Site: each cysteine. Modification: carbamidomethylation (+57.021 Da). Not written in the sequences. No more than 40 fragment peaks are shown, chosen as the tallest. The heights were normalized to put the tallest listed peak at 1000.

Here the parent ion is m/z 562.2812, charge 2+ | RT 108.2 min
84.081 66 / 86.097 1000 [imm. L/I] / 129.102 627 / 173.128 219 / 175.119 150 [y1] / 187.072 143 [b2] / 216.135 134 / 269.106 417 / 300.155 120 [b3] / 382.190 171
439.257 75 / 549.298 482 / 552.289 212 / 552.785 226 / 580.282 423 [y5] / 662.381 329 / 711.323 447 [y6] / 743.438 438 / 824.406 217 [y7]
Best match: EGIIMGYNAR
Reliability: 0.99
Modifications: none | Elemental formula: C48H78N14O15S | Calculated monoisotopic mass: 1122.5492 Da | Precursor error: -1.2 ppm | Share of listed intensity explained: 42% | From protein: Leucine-responsive regulatory protein (lrp, Q88CB0) | Protein positions: 54-63

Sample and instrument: Sampled organism(s): Pseudomonas putida KT2440. Proteins were cut into peptides with trypsin. The instrument was LTQ Orbitrap XL.